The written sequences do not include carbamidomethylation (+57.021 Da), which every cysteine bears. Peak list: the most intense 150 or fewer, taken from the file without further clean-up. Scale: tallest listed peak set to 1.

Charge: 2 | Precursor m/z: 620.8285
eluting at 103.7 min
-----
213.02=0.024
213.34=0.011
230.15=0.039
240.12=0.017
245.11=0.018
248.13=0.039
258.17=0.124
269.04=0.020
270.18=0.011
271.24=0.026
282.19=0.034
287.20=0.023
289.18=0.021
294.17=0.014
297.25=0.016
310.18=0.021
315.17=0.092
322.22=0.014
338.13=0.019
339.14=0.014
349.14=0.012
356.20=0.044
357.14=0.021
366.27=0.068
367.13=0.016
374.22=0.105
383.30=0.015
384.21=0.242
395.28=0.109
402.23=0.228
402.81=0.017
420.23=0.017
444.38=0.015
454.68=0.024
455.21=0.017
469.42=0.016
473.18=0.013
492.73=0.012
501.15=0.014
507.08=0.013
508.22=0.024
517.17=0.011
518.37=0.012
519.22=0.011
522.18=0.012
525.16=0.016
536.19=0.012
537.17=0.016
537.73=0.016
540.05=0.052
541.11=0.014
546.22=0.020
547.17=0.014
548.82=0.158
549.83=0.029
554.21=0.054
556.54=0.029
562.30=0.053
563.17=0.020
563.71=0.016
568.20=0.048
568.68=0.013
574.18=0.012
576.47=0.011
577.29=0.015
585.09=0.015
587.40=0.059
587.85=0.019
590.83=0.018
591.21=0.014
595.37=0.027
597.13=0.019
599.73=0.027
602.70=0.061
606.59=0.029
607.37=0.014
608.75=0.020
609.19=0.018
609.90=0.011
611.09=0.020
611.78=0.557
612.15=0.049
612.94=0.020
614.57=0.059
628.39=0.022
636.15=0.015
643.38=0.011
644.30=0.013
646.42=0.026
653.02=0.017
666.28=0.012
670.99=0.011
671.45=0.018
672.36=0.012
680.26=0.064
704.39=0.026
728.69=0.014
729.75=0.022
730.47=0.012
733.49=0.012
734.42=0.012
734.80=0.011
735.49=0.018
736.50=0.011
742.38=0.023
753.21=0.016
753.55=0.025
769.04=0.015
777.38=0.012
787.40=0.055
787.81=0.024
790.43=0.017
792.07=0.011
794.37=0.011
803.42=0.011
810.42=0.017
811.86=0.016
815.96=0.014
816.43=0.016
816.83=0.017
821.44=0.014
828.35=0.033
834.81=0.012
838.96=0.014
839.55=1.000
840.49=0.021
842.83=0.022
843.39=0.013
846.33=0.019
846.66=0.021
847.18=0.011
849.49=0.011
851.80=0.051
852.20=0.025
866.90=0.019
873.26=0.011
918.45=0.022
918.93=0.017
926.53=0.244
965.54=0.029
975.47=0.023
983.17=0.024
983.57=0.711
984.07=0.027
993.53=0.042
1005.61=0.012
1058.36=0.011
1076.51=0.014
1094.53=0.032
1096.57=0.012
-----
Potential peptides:
#1 SGIGSPFSLFTK - 99%
Modified residues: none | Calculated mass: 1239.6499 Da | Bonds covered: 9 of 11 | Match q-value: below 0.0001 | Protein: Uncharacterized protein (AB1Y20_020005, A0AB34JSF3) | Protein positions: 36-47 | Taxon: Prymnesium parvum | Neutral mass: 1239.642 Da | Residues the ladder does not order: S1-G2, S8-L9
Identified fragments:
y2	248.13
b3	258.17
a4	287.20
b4	315.17
a5	374.22
b5-H2O	384.21
y3	395.28
b5	402.23
y10(2+)	548.82
y5	595.37
p-H2O(2+)	611.78
b7-H2O	628.39
b7	646.42
y6	742.38
y7	839.55
y7 iso1	840.49
y8	926.53
b10-H2O	975.47
y9	983.57
b10	993.53
b11	1094.53

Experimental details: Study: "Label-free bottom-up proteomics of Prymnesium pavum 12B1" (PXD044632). The material is from Prymnesium parvum. Bottom-up label-free proteomics of the haptophyte alga Prymnesium parvum strain 12B1, aimed at finding tryptic peptides that confirm expression of the putative giant PKZILLA polyketide synthase proteins. One cell pellet was digested and injected three times as technical replicates. Conditions of this sample: strain: 12B1; material: lyophilized cell pellet; extract: tryptic peptides (urea/SDS lysate). The digestion used trypsin. Acquisition: CID on Orbitrap Fusion. Fragment masses are of low resolution, good to about 0.5 m/z.